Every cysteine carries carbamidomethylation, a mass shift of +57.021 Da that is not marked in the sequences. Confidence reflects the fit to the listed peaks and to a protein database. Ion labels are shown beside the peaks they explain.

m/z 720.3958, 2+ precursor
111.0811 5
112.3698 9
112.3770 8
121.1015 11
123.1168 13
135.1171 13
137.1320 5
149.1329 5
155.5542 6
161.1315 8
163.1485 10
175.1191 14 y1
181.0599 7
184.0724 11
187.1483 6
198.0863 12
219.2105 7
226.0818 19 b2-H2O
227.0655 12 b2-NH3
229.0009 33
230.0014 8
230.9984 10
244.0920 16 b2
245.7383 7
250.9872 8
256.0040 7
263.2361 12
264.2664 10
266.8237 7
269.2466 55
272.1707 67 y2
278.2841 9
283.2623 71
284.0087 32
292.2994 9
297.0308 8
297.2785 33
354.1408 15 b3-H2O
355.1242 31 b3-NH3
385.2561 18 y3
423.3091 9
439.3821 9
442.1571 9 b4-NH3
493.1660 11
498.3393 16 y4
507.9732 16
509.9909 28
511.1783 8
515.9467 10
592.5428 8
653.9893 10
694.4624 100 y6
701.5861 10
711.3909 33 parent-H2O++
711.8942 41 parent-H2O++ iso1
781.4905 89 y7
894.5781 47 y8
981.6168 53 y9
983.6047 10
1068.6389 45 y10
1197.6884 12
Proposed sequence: QN[+0.9840]QSSLSPVLLPR, probability 70%; or Q[+0.9840]NQSSLSPVLLPR, probability 25%

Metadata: Sample source (organism): Homo sapiens. Protein cleavage by trypsin. Fragmentation method: HCD.